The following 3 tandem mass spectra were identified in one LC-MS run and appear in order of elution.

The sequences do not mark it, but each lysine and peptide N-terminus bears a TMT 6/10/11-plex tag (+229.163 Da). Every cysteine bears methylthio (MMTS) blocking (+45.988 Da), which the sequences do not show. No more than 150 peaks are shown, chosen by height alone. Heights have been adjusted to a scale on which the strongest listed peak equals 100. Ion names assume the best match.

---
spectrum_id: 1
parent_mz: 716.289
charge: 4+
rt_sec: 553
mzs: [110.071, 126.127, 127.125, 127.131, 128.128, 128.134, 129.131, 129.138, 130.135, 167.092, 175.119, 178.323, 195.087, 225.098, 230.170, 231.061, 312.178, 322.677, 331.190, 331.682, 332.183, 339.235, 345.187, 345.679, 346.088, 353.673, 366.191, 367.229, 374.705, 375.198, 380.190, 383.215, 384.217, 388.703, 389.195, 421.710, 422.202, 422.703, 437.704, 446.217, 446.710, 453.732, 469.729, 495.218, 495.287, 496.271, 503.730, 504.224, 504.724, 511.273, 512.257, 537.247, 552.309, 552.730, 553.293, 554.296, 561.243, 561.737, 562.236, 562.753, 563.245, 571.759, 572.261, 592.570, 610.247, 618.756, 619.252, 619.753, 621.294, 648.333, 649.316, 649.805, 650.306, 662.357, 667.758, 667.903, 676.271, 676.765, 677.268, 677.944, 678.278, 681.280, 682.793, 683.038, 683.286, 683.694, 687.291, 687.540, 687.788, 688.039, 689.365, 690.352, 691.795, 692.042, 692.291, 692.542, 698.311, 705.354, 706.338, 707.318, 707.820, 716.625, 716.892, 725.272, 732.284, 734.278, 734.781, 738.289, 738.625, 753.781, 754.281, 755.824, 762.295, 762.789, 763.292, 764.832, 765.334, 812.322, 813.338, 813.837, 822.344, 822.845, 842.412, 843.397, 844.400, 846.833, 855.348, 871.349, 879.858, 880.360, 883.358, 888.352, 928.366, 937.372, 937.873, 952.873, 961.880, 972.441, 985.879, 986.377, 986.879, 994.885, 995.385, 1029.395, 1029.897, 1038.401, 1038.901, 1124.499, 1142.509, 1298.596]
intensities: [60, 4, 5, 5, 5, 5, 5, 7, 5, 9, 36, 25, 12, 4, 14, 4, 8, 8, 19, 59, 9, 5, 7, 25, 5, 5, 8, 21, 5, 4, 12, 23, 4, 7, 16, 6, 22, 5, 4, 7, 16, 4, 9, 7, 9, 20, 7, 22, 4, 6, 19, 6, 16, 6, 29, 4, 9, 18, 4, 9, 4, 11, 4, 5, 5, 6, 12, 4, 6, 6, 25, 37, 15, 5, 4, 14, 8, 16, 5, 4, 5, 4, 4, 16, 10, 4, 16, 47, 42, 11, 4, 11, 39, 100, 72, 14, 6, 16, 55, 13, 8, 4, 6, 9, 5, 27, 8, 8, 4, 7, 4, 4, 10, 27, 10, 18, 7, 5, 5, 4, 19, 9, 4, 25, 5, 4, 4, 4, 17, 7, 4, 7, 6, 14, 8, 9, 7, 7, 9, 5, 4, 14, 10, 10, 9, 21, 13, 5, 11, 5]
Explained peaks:
y1: 175.119
y2: 312.178
y3: 383.215
y4: 512.257
y5: 649.316
y6: 706.338
y6 2+: 353.673
y7: 843.397
y7 2+: 422.202
y8: 972.441
b1: 367.229
b2: 495.287
b3: 552.309
b4: 689.365
b4 2+: 345.187
b5 2+: 388.703
b6 2+: 446.217
b7 2+: 503.730
b8 2+: 561.243
b9 2+: 618.756
b10 2+: 676.271
b12 2+: 762.295
b14 2+: 855.348
y3-NH3: 366.191
y10-H3PO4: 1142.509
y10-H3PO4 2+: 571.759
y11-H3PO4 2+: 621.294
y12-H3PO4: 1298.596
y12-H3PO4 2+: 649.805
y13-H3PO4 2+: 707.318
y14-H3PO4 2+: 764.832
y15-H3PO4 2+: 822.344
y16-H3PO4 2+: 879.858
y17-H3PO4 2+: 937.372
y18-H3PO4 2+: 994.885
y19-H3PO4 2+: 1038.401
b5-NH3 2+: 380.190
b6-NH3 2+: 437.704
b7-NH3 2+: 495.218
b8-NH3 2+: 552.730
b9-NH3 2+: 610.247
b10-NH3 2+: 667.758
b12-NH3 2+: 753.781
b14-NH3 2+: 846.833
a1: 339.235
precursor-H3PO4 4+: 691.795
int. GH-CO: 167.092
int. GH: 195.087
int. HS: 225.098
int. DD: 231.061
int. DDD: 346.088
imm H: 110.071
cleaved tag: 230.170
reporter: 126.127
reporter: 127.125
reporter: 127.131
reporter: 128.128
reporter: 128.134
reporter: 129.131
reporter: 129.138
reporter: 130.135
y3 isotope: 384.217
y7 2+ isotope: 422.703
y10-H3PO4 2+ isotope: 572.261
y12-H3PO4 2+ isotope: 650.306
precursor-H3PO4 4+ isotope: 692.042
precursor-H3PO4 4+ 2nd isotope: 692.291
precursor-H3PO4 4+ 3rd isotope: 692.542
y13-H3PO4 2+ isotope: 707.820
b12-NH3 2+ isotope: 754.281
y14-H3PO4 2+ isotope: 765.334
y15-H3PO4 2+ isotope: 822.845
y7 isotope: 844.400
y16-H3PO4 2+ isotope: 880.360
y17-H3PO4 2+ isotope: 937.873
y18-H3PO4 2+ isotope: 995.385
y19-H3PO4 2+ isotope: 1038.901
Best match: HQGHSDDDDDDGVST(ph)EHGHQ(deam)AHR
P(correct): 0.90
PTMs: phosphorylation on T15 and deamidation on Q20 | Theoretical neutral mass: 2861.1226 Da | Explained intensity: 57% | Backbone bonds with an ion: 20 of 22 | Protein match: Histidine-rich calcium-binding protein (Hrc, Q9WVE4) | Order not fixed by the main ion series: D11-G12, V13-S14

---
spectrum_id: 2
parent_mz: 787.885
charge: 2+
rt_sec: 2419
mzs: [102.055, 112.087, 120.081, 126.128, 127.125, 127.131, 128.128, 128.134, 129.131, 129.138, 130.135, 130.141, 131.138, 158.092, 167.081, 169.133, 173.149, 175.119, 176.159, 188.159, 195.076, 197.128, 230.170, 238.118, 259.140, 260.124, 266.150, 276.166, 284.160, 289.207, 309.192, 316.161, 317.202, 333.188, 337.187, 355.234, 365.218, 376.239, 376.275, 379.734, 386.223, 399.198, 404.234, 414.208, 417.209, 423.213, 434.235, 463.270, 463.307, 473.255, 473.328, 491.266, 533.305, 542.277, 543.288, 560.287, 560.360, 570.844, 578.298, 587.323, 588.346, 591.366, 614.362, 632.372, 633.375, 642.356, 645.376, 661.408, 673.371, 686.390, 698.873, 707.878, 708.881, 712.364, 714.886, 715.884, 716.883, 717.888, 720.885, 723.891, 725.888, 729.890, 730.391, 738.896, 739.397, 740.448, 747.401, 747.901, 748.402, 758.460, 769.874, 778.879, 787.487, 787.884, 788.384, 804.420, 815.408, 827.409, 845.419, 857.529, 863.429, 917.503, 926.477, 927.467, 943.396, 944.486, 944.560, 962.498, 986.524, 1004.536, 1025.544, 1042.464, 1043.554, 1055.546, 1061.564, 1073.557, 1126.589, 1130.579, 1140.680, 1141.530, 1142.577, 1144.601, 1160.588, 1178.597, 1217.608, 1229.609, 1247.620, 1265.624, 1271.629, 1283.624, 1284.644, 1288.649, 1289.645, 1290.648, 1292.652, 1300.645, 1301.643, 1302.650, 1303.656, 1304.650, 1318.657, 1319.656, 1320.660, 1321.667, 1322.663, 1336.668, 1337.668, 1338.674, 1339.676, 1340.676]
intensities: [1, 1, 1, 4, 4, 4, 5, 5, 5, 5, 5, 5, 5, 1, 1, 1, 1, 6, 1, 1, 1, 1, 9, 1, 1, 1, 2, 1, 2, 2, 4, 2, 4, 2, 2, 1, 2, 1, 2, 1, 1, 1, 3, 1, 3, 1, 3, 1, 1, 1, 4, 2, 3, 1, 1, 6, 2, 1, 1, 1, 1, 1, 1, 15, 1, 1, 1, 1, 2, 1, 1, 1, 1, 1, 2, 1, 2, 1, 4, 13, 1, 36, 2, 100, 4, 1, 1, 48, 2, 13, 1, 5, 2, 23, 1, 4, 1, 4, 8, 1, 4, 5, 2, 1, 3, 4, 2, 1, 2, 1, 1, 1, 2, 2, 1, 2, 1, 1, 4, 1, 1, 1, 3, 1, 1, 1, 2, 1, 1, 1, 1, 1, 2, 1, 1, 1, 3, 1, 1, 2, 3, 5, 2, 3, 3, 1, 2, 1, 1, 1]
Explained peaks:
y1: 175.119
y2: 276.166
y3: 333.188
y4: 434.235
y5: 533.305
y6: 632.372
y7: 747.401
y8: 804.420
y9: 917.503
b1: 317.202
b2: 404.234
b3: 491.266
b7: 943.396
b8: 1042.464
b9: 1141.530
y1-NH3: 158.092
y2-NH3: 259.140
y3-NH3: 316.161
y4-NH3: 417.209
y6-H2O: 614.362
y10-H3PO4: 986.524
y11-H3PO4: 1073.557
y12-H3PO4: 1160.588
b2-H2O: 386.223
b3-H2O: 473.255
b4-H3PO4: 560.287
b5-H3PO4: 673.371
b7-H3PO4: 845.419
b8-H3PO4: 944.486
b9-H3PO4: 1043.554
b10-H3PO4: 1144.601
a1: 289.207
a2: 376.239
a3: 463.270
precursor-H3PO4 2+: 738.896
precursor-H2O 2+: 778.879
precursor 2+: 787.884
int. TGT: 260.124
imm R-NH3: 112.087
cleaved tag: 230.170
reporter: 126.128
reporter: 127.125
reporter: 127.131
reporter: 128.128
reporter: 128.134
reporter: 129.131
reporter: 129.138
reporter: 130.135
reporter: 130.141
reporter: 131.138
y6 isotope: 633.375
precursor-H3PO4 2+ isotope: 739.397
precursor 2+ isotope: 788.384
Best match: SSSS(ph)LGDVVTGTR
P(correct): 0.98
PTMs: phosphorylation on S4 | Theoretical neutral mass: 1573.7552 Da | Explained intensity: 54% | Backbone bonds with an ion: 12 of 12 | Protein match: Voltage-dependent L-type calcium channel subunit beta-1 (Cacnb1, Q8R3Z5) | Order not fixed by the main ion series: none

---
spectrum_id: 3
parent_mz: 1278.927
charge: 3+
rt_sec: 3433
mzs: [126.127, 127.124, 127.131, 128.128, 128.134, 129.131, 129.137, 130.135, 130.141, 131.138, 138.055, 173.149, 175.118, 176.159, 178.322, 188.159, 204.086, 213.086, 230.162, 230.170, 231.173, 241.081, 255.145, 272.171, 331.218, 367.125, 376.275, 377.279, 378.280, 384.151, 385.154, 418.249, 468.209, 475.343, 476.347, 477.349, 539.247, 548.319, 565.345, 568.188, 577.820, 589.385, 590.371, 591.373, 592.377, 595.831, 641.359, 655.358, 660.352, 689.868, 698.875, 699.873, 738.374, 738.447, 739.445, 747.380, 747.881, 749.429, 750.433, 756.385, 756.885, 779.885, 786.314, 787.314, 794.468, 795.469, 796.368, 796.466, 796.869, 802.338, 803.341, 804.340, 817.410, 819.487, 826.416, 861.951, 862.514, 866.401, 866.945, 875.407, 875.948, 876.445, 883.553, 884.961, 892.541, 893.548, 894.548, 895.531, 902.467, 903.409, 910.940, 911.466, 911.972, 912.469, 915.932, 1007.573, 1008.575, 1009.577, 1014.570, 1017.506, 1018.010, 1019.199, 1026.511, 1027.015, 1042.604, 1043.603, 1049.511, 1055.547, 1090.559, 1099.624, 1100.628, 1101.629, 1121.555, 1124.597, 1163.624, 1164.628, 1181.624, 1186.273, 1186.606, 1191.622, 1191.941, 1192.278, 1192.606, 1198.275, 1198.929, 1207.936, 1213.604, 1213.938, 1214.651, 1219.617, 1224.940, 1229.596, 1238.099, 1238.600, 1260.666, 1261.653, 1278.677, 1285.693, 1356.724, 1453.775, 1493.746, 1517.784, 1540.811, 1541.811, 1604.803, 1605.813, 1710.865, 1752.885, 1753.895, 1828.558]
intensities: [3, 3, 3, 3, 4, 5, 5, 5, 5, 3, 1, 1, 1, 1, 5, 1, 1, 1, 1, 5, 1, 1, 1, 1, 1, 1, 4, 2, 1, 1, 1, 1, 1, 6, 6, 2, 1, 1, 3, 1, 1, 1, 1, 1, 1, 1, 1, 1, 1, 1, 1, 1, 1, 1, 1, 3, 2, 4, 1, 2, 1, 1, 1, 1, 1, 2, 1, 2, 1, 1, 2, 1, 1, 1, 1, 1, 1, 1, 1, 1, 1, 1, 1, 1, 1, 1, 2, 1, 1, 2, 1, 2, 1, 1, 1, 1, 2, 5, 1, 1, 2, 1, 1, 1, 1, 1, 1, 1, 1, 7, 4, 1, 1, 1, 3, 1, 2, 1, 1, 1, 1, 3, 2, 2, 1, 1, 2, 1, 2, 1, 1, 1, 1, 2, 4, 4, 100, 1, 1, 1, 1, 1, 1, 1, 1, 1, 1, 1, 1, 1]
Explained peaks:
y1: 175.118
y2: 272.171
y5: 565.345
y7: 749.429
y8: 862.514
y11: 1163.624
y15: 1517.784
y16: 1604.803
b1: 331.218
b2: 418.249
b9 2+: 595.831
y2-NH3: 255.145
y5-NH3: 548.319
y10-CH4SO: 1042.604
y11-CH4SO: 1099.624
y12-CH4SO: 1214.651
y13-CH4SO: 1285.693
y14-CH4SO: 1356.724
y15-CH4SO: 1453.775
y16-CH4SO: 1540.811
y18-CH4SO: 1752.885
b10-H2O 2+: 655.358
b11-H3PO4 2+: 698.875
b12-H3PO4 2+: 756.385
b12-H2O 2+: 796.368
b14-H3PO4 2+: 875.407
cleaved tag: 230.170
reporter: 126.127
reporter: 127.124
reporter: 127.131
reporter: 128.128
reporter: 128.134
reporter: 129.131
reporter: 129.137
reporter: 130.135
reporter: 130.141
reporter: 131.138
cleaved tag isotope: 231.173
y7 isotope: 750.433
b12-H3PO4 2+ isotope: 756.885
b12-H2O 2+ isotope: 796.869
y10-CH4SO isotope: 1043.603
y11-CH4SO isotope: 1100.628
y11-CH4SO 2nd isotope: 1101.629
y11 isotope: 1164.628
y16-CH4SO isotope: 1541.811
y16 isotope: 1605.813
y18-CH4SO isotope: 1753.895
Best match: TSLSSLRSEHS(ph)N(deam)GT(ph)VAPDSPAADGPM(ox)LPSPPVPR isolated at M+1
P(correct): 0.85
PTMs: phosphorylation on S11, deamidation on N12, phosphorylation on T14 and oxidation on M26 | Theoretical neutral mass: 3832.7583 Da | Explained intensity: 30% | Backbone bonds with an ion: 11 of 33 | Protein match: Junctophilin-2 (Jph2, Q9ET78) | Order not fixed by the main ion series: L3-E9, H10-D18, P20-D23, G24-M26, P28-S29, P30-V32

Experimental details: Sample origin: Mus musculus. Experimental condition: strain: C57BL/6J; material: quadriceps muscle; extract: TiO2 phosphopeptide enrichment (acetyl-lysine flow-through); sex: female; mixed groups: young, aged, aged + Corylin, pooled reference. The proteins underwent trypsin digestion. Source instrument: Orbitrap Fusion Lumos.